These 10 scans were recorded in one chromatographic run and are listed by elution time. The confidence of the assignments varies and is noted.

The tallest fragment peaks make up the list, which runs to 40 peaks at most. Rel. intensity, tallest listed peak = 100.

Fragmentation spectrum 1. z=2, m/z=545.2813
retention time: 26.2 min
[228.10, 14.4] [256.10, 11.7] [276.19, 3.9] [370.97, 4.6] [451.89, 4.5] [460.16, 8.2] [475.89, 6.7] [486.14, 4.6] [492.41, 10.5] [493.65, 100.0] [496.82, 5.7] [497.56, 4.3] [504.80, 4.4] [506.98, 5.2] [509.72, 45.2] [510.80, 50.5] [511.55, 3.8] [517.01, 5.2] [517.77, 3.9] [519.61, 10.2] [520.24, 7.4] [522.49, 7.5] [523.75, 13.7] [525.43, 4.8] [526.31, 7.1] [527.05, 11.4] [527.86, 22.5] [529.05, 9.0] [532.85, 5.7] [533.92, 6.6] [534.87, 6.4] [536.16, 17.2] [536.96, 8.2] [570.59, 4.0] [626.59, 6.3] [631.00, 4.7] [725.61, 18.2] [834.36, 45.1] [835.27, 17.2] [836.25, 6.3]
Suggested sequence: no peptide assigned
Observed mass: 1088.548 Da

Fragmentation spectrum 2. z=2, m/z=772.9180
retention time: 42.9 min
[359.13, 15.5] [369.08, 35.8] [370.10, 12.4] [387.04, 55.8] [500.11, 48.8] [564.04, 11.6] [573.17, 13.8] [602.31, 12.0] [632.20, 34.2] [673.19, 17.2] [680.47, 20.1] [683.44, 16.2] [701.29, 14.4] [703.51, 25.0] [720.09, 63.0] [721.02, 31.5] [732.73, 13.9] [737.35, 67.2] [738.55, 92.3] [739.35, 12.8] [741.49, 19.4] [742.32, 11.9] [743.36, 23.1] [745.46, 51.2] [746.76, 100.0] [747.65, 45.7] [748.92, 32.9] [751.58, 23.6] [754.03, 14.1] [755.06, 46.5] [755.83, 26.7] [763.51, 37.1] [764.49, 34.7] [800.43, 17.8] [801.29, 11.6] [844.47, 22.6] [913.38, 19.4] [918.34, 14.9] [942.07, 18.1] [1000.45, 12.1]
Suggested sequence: unknown
Observed mass: 1543.821 Da

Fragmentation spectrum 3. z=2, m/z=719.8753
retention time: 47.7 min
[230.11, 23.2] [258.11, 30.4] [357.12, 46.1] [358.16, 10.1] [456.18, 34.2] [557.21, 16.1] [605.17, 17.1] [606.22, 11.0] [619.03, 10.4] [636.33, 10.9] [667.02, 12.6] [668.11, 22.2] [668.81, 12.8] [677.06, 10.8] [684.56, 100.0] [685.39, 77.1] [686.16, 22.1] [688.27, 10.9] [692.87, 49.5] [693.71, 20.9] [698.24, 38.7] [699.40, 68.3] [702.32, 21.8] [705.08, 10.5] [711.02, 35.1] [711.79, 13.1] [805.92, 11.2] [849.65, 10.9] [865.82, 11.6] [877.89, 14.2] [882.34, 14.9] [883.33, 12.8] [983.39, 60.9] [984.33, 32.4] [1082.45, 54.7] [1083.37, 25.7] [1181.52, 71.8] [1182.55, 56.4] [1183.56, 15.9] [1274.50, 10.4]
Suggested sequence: [Carbamidomethyl]-SIVVTNYEESIK
How sure: unlikely, 30%
Observed mass: 1437.736 Da
Annotation:
m/z 605.17: y5
m/z 882.34: y7
m/z 983.39: y8
m/z 1082.45: y9
m/z 1181.52: y10
m/z 258.11: b2
m/z 357.12: b3
m/z 456.18: b4
m/z 557.21: b5
m/z 1274.50: b11-18
m/z 230.11: a2
m/z 711.02: parent-18^2
m/z 358.16: b3 isotope
m/z 984.33: y8 isotope
m/z 1083.37: y9 isotope
m/z 1182.55: y10 isotope

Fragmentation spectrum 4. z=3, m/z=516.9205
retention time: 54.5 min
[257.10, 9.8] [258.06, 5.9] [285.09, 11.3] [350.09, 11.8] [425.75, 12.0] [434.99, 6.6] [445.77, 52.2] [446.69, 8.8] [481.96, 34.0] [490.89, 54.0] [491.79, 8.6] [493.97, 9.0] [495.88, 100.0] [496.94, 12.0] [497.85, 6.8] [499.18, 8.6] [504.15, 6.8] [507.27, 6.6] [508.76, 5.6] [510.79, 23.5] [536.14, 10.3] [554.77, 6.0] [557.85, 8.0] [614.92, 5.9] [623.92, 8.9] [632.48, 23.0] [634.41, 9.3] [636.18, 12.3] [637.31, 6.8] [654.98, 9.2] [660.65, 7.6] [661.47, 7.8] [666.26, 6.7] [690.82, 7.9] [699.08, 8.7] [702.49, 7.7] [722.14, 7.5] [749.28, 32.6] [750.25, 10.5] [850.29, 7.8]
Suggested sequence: [Carbamidomethyl]-DIVHSGLAYTMER
How sure: unlikely, 25%
Observed mass: 1547.740 Da
Annotation:
m/z 536.14: y4
m/z 699.08: y5
m/z 350.09: y5^2
m/z 632.48: y11^2
m/z 666.26: b6
m/z 850.29: b8
m/z 425.75: b8^2
m/z 507.27: b9^2
m/z 557.85: b10^2

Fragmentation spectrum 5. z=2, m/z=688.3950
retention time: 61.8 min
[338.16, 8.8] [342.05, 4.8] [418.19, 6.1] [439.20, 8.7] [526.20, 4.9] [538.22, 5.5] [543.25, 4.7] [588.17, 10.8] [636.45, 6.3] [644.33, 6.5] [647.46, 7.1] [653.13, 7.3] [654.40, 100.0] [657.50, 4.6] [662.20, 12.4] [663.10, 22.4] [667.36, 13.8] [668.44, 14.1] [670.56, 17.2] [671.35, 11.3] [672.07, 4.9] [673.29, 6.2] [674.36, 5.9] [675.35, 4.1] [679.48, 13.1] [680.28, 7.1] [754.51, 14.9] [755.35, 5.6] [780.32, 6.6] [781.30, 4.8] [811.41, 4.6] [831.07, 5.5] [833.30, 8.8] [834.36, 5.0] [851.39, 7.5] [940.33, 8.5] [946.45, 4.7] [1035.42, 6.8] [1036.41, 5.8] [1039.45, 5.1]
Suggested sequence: [Carbamidomethyl]-GTTLITNLSSALK
How sure: unlikely, 35%
Observed mass: 1374.775 Da
Annotation:
m/z 418.19: y4
m/z 833.30: y8
m/z 946.45: y9
m/z 543.25: b5
m/z 644.33: b6
m/z 940.33: b9-18
m/z 679.48: parent-18^2
m/z 834.36: y8 isotope

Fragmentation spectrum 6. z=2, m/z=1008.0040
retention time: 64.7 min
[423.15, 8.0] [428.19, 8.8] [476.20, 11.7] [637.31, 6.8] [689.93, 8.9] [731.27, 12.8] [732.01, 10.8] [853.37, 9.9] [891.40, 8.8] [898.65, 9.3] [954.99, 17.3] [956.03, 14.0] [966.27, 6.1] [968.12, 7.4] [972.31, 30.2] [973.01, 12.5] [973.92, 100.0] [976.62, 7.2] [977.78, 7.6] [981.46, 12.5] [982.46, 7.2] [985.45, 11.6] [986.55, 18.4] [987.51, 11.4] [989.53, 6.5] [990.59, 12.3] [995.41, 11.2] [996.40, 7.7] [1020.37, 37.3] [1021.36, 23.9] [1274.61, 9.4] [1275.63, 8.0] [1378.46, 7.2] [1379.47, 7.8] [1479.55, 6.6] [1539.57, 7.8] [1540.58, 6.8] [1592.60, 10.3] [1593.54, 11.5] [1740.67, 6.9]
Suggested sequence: [Carbamidomethyl]-YVRPGGGFEPNFTLFEK
How sure: unlikely, 35%
Observed mass: 2013.993 Da
Annotation:
m/z 423.15: y3
m/z 637.31: y5
m/z 995.41: y8
m/z 1539.57: y14
m/z 476.20: b3
m/z 891.40: b8
m/z 1020.37: b9
m/z 1378.46: b12
m/z 689.93: b12^2
m/z 1479.55: b13
m/z 1592.60: b14
m/z 996.40: y8 isotope
m/z 1021.36: b9 isotope
m/z 1379.47: b12 isotope
m/z 1540.58: y14 isotope
m/z 1593.54: b14 isotope

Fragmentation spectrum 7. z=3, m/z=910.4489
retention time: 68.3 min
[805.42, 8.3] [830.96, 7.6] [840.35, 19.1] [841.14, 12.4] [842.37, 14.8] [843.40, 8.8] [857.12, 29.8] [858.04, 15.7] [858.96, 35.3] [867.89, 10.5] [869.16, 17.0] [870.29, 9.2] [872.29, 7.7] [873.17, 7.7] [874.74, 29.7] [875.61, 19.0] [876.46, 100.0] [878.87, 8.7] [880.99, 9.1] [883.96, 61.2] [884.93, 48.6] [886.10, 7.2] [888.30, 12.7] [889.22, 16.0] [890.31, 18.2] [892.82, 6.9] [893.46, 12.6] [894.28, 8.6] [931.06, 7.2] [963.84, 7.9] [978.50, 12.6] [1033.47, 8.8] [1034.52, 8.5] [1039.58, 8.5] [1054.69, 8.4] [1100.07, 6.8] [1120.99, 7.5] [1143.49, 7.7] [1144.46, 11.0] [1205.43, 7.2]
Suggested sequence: no peptide assigned
Observed mass: 2728.325 Da

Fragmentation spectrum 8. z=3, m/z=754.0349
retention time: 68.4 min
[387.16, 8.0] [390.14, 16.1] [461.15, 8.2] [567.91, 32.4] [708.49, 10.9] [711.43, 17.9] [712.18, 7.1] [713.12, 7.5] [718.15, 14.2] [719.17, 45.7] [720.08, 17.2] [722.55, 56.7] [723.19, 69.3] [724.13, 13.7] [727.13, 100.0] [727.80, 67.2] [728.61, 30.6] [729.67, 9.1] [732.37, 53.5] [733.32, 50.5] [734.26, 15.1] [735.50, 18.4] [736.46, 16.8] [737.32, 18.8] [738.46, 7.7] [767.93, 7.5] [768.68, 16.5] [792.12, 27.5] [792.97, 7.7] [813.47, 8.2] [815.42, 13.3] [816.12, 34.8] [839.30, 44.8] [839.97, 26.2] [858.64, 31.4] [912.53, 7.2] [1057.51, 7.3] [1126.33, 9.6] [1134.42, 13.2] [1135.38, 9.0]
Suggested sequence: [Carbamidomethyl]-DHGDLAFVDVPNDSSFQIVK
How sure: unlikely, 30%
Observed mass: 2259.083 Da
Annotation:
m/z 1134.42: y10
m/z 567.91: y10^2
m/z 813.47: b7
m/z 912.53: b8
m/z 1126.33: b10
m/z 727.13: b13^2
m/z 1057.51: b19^2
m/z 1135.38: y10 isotope

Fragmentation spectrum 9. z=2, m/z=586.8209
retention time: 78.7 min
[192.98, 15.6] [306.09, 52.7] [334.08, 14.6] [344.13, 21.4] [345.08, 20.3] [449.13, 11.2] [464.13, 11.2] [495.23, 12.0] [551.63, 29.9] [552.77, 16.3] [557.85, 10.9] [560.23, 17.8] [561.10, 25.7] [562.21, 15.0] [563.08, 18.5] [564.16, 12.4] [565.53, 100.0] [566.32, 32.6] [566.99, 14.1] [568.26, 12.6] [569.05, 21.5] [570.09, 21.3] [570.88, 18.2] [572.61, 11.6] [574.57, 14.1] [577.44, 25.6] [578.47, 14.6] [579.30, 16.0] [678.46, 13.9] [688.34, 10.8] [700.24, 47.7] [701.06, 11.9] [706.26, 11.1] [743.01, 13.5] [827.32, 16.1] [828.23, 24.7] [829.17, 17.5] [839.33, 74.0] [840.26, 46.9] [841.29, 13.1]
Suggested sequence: [Carbamidomethyl]-YLDFIFAVK
How sure: possible, 40%
Observed mass: 1171.627 Da
Annotation:
m/z 464.13: y4
m/z 577.44: y5
m/z 839.33: y7
m/z 334.08: b2
m/z 449.13: b3
m/z 560.23: y5-17
m/z 192.98: a1
m/z 306.09: a2
m/z 840.26: y7 isotope

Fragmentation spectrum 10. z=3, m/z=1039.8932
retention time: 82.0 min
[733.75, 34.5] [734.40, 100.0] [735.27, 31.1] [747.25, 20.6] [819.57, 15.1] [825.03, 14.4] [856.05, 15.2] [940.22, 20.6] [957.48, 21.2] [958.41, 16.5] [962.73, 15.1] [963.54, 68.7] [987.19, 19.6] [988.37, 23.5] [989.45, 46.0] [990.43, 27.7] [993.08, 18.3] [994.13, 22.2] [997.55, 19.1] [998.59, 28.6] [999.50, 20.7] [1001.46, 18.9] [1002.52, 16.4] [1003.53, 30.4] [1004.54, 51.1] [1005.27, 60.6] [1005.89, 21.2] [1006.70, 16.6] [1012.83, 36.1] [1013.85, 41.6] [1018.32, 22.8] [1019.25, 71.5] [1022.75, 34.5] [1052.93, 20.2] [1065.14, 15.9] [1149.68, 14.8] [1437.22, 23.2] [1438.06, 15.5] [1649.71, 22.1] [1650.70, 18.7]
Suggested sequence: LDPTFASATLLFQKDPPADVQLFQEVPK at M+2
How sure: possible, 50%
Could also be: LDPTFASATLLFQ[Deamidated]KDPPADVQLFQEVPK at M+1 (unlikely, 10%)
Deamidation and a 13C precursor both add about 1 Da.
Observed mass: 3116.658 Da (M+2 peak)
Annotation, taking the likeliest candidate:
m/z 747.25: y6
m/z 988.37: y8
m/z 734.40: y13^2
m/z 856.05: y15^2
m/z 963.54: y26^3
m/z 825.03: b15^2
m/z 957.48: b18^2
m/z 1437.22: b26^2

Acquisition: Sample conditions: material: liver. The peptides come from proteins digested with trypsin. The spectra were recorded with CID fragmentation. MS2 resolution: low (0.5 m/z tolerance).